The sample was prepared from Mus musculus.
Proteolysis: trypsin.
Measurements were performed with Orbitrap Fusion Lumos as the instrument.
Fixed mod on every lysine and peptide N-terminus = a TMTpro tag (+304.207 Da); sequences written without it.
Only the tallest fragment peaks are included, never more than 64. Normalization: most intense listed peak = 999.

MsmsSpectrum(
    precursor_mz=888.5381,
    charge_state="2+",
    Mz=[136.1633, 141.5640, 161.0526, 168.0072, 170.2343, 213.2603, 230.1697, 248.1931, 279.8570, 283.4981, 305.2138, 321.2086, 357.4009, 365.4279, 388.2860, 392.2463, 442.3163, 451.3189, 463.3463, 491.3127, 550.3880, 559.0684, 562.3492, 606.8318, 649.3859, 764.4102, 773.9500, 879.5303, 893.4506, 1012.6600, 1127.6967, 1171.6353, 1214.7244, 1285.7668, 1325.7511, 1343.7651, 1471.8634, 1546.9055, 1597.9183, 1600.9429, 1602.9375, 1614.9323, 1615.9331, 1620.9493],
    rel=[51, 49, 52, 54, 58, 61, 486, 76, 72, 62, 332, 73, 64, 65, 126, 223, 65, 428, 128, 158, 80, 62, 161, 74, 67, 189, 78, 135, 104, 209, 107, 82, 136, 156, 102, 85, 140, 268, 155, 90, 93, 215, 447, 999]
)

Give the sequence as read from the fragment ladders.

The precursor is at m/z 888.5381, its charge is 2+, and its neutral mass is 1775.062 Da.

y series from the C-terminal end, starting value H2O + H+ (19.018):
y1 451.3189: +432.3011 = K(+304.21)
y3 1012.6600: +561.3411 = a mass that would fit E + K(+304.21)
y4 1127.6967: +115.0367 = D
y5 1214.7244: +87.0277 = S
y6 1285.7668: +71.0424 = A
Last y -> MH+ (whole peptide): 490.30 = a mass that would fit W, or S + V, after taking off the terminal +304.21

The b ions, taken from the N-terminus, build up from a proton (1.007):
b1 392.2463: +391.2390 = S with the terminal +304.21
b2 491.3127: +99.0664 = V
b3 562.3492: +71.0365 = A
b4 649.3859: +87.0367 = S
b5 764.4102: +115.0243 = D
b6 893.4506: +129.0404 = E
b7 1325.7511: +432.3005 = K(+304.21)
Interval from the last b ion to the full peptide (MH+ less H2O): 432.31 = K(+304.21)

Match = SVASDEKK, mass (calc.) = 1775.061 Da.

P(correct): 0.99
Identified fragments: 305.2138 tag ion; 392.2463 b1; 451.3189 y1; 491.3127 b2; 562.3492 b3; 649.3859 b4; 764.4102 b5; 879.5303 p-H2O 2+; 893.4506 b6; 1012.6600 y3; 1127.6967 y4; 1214.7244 y5; 1285.7668 y6; 1325.7511 b7